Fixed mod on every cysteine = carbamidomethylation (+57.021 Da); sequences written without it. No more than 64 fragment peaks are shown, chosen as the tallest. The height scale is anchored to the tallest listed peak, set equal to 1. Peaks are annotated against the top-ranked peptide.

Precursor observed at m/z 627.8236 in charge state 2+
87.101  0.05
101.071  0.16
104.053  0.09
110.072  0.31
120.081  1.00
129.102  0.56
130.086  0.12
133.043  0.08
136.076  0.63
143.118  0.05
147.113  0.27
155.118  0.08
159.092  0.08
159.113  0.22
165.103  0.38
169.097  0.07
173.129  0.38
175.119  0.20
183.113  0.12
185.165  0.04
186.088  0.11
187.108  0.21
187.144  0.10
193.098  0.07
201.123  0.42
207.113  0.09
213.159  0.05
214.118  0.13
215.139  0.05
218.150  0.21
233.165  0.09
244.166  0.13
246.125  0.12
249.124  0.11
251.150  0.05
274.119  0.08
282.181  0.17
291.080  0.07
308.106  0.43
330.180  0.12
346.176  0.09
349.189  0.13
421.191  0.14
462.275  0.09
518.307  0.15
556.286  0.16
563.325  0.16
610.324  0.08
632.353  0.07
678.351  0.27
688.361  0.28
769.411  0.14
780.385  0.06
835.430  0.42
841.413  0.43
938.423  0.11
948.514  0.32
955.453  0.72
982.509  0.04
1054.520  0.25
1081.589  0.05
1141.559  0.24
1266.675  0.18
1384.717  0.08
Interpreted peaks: 147.113 [y1], 218.150 [y2], 349.189 [y3], 462.275 [y4], 563.325 [y5], 678.351 [y6], 841.413 [y7], 955.453 [y8], 1054.520 [y9], 1141.559 [y10], 201.123 [b2], 129.102 [y1-H2O], 130.086 [y1-NH3], 938.423 [y8-NH3], 183.113 [b2-H2O], 282.181 [b3-H2O], 173.129 [a2], 104.053 [imm(M)], 136.076 [imm(Y)]
Peptide candidates:
  LSVNYDTLMAK - confident, 99%
Mods: none | Formula: C55H91N13O18S | Theoretical neutral mass: 1253.6326 Da | Precursor error: +0.1 ppm | Share of listed intensity explained: 43% | Cleavages seen: 10 of 10 | From protein: Band 7 domain-containing protein (NEMVEDRAFT_v1g231988, A7RM36) | Order taken from the database: none

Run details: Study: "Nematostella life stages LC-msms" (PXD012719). Origin (species): Nematostella vectensis. Protein cleavage by trypsin. Which instrument? Q Exactive. The software merged each recognised isotope cluster into one peak at charge 1.